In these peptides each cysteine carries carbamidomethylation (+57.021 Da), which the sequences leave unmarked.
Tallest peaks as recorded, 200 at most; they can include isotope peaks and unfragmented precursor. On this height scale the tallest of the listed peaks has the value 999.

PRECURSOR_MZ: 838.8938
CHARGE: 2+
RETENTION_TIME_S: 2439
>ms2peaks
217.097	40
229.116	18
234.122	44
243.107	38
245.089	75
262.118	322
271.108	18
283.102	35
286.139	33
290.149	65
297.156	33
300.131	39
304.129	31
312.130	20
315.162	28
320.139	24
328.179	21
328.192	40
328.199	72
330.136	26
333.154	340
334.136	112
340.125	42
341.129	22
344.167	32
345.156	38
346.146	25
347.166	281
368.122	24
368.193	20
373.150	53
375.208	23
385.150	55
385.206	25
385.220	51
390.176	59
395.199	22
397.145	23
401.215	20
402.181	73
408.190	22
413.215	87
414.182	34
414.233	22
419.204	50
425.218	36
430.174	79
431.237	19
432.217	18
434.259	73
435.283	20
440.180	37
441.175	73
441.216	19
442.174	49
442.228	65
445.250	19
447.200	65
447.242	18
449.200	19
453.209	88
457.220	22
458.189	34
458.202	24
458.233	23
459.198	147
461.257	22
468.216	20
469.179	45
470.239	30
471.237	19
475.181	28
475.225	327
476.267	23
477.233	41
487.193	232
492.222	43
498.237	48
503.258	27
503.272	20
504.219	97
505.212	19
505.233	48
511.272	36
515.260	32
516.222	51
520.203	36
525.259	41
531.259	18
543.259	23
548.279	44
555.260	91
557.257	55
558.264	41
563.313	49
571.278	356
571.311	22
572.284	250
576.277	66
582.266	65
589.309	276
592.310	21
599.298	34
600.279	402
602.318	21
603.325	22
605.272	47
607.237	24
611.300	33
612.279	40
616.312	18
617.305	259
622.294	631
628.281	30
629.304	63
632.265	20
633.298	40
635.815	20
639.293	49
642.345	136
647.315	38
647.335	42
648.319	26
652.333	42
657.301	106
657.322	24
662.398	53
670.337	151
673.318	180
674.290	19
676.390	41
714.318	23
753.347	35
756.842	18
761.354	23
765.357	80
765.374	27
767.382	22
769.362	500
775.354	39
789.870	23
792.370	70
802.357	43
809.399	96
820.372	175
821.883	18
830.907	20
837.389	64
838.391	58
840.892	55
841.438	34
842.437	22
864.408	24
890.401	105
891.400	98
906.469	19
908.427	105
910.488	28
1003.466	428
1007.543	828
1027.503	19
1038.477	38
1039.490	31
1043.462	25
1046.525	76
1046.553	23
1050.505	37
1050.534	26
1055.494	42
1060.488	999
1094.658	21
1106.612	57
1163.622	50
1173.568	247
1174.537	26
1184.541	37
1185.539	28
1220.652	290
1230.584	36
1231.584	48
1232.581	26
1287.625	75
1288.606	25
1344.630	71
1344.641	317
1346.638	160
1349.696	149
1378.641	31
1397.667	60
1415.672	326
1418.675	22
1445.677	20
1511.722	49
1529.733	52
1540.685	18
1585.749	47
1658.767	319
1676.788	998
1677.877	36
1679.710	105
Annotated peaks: y2 (290.149), y3 (347.166), y4 (475.225), y5 (622.294), y6 (769.362), y8 (1003.466), y9 (1060.488), y10 (1173.568), y11 (1230.584), y12 (1287.625), y13 (1344.630), y14 (1415.672), y15^2+ (765.357), b2 (262.118), b3 (333.154), b4 (390.176), b5 (447.200), b6 (504.219), b7 (617.305), b10 (908.427), b11 (1055.494), y3-NH3 (330.136), y4-H2O (457.220), y4-NH3 (458.202), y5-NH3 (605.272), y9-NH3 (1043.462), y14-H2O (1397.667), y15-NH3^2+ (756.842), b2-NH3 (245.089), b4-NH3 (373.150), b5-NH3 (430.174), b6-NH3 (487.193), b7-H2O (599.298), b7-NH3 (600.279), b8-NH3 (657.301), b9-NH3 (820.372), b11-NH3 (1038.477), b12-H2O (1184.541), a2 (234.122), a5 (419.204), a7 (589.309), a11 (1027.503), precursor (1676.788), NAG internal (243.107), NAGG internal (300.131), b11-NH3 M+1 (1039.490), b12-H2O M+1 (1185.539), y11 M+1 (1231.584), y11 M+2 (1232.581)
Match: FNAGGGLGYAFFQGDR
Confidence: 0.99
Other candidates: n/a
Mods: none; Calculated monoisotopic mass: 1675.7743 Da; Backbone bonds with an ion: 13 of 15; Taxon: Caulobacter vibrioides
Probably mixed in: DLVEGGVPAYLETVSK, 2+, precursor 838.94. Ions: y4 (434.259), b7 (670.337), y6 (676.390), y8 (910.488), y9 (1007.543), y10 (1106.612), y11 (1163.622), y12 (1220.652), y13 (1349.696)

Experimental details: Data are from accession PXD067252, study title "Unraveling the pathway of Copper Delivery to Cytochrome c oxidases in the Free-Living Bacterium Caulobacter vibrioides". Sample: Caulobacter vibrioides NA1000. Sample details: strain: NA1000; material: whole cells. Protease: trypsin. MS used: timsTOF Pro.